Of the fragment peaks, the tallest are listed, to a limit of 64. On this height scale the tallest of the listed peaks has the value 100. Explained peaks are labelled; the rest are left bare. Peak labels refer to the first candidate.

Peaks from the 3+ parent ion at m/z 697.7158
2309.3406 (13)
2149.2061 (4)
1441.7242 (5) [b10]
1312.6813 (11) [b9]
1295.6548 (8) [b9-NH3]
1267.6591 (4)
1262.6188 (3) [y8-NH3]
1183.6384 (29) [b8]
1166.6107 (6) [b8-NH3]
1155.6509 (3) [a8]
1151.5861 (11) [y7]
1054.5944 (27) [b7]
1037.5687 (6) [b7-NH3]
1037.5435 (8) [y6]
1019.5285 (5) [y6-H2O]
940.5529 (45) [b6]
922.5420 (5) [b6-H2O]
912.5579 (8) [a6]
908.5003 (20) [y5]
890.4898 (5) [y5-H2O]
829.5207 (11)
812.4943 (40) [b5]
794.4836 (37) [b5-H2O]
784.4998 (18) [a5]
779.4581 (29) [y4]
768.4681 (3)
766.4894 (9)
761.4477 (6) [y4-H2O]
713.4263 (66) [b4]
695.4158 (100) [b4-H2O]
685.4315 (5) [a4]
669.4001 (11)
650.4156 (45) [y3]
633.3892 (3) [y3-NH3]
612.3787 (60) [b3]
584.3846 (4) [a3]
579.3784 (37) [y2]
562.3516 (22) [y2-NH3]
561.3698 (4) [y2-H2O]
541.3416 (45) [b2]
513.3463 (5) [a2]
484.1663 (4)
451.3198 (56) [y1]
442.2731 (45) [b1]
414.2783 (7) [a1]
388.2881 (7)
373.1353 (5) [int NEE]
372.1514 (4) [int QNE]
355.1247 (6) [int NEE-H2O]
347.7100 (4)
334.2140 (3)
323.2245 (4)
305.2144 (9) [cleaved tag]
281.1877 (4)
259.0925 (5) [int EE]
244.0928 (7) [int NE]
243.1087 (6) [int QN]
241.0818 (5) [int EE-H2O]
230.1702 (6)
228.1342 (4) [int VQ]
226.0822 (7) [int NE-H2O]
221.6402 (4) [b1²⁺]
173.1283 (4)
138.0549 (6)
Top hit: (tmtpro)-HVATVQNEEEAQK(tmtpro) (very strong)
Modified residues: a TMTpro tag on the N-terminus and a TMTpro tag on K13; Share of listed intensity explained: 90%; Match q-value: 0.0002; Taxon: Rattus norvegicus; Residues the ladder does not order: none

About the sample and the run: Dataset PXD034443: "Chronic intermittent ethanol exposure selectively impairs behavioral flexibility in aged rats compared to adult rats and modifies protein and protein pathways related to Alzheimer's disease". The sample under study is from Rattus norvegicus. Experimental condition: material: hippocampus; time: young adult (8 weeks old at start); tmt mix: ethanol gavage and water gavage rats; fraction: 16. The peptides come from proteins digested with trypsin. For these measurements the instrument was Q Exactive HF.